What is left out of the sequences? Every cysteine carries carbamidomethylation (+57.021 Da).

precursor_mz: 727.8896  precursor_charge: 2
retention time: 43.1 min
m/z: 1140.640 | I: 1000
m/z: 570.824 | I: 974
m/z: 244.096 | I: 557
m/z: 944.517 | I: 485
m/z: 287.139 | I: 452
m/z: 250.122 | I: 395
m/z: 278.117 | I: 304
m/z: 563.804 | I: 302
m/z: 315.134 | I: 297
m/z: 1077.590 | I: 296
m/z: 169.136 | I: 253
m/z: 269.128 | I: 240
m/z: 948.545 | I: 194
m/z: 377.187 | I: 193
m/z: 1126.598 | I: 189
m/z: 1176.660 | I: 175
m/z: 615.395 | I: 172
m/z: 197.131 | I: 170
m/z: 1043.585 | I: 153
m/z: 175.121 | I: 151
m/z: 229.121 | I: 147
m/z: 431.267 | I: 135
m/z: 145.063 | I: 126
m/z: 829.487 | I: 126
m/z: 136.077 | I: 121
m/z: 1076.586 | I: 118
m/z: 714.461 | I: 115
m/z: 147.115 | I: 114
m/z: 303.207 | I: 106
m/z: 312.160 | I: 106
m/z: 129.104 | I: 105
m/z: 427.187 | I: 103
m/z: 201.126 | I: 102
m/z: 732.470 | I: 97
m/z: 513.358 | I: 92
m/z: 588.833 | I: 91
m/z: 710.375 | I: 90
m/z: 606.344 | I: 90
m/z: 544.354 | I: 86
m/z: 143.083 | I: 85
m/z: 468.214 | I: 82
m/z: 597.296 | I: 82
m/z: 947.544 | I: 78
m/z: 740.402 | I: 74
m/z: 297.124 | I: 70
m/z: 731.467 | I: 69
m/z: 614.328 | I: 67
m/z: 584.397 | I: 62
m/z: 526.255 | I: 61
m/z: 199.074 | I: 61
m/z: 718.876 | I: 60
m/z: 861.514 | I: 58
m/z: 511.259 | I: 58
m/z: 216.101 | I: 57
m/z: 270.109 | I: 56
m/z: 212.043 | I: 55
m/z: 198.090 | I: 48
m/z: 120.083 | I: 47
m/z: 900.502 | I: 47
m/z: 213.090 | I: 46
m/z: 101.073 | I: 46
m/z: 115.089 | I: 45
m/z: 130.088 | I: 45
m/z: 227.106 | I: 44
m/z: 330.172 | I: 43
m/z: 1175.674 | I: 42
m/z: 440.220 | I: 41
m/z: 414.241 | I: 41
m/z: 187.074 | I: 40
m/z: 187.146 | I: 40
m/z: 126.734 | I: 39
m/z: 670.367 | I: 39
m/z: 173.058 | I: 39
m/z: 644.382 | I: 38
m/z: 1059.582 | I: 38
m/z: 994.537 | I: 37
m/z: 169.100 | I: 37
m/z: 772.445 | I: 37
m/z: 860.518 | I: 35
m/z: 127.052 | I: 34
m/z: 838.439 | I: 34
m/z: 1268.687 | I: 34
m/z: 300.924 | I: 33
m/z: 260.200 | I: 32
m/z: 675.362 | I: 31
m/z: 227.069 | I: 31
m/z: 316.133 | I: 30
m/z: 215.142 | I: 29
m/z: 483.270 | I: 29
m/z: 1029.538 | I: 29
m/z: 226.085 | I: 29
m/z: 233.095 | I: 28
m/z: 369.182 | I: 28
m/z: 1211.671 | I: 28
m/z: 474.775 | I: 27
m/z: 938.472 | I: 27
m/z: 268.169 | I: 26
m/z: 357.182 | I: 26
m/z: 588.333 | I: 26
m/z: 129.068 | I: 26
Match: AN(deam)GAPVDDVAIQGVK [0.98]
Formula: C62H103N17O23
Precursor error: +16.1 ppm
Matched intensity: 55%
Bond coverage: 12 of 14
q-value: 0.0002
Measured neutral mass: 1453.765 Da
Order not fixed by the main ion series: A1-N2, G13-V14
Peak identities: 101.07 immonium Q, 129.07 int(GA), 129.10 y1-H2O+, 130.09 y1-NH3+, 145.06 int(N(deam)G-CO), 147.12 y1+, 169.10 int(AP), 169.14 int(PV-CO), 173.06 int(N(deam)G), 187.07 b2+, 197.13 int(PV), 216.10 a3+, 226.09 b3-H2O+, 227.07 b3-NH3+, 244.10 b3+, 268.17 int(APV), 287.14 a4+, 297.12 b4-H2O+, 303.21 y3+, 312.16 int(PVD), 315.13 b4+, 414.24 y4-NH3+, 427.19 int(PVDD), 431.27 y4+, 511.26 b6+, 526.26 int(PVDDV), 544.35 y5+, 570.82 y11++, 597.30 int(PVDDVA), 606.34 y12++, 615.40 y6+, 714.46 y7+, 718.88 parent-H2O++, 829.49 y8+, 944.52 y9+, 1043.59 y10+, 1140.64 y11+, 1211.67 y12+

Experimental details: Recorded for this sample: material: bacterial cells; medium: meat simulation medium; time: exponential growth phase. The protein sample was treated with trypsin for digestion. Recorded with HCD fragmentation (instrument: Q Exactive HF-X).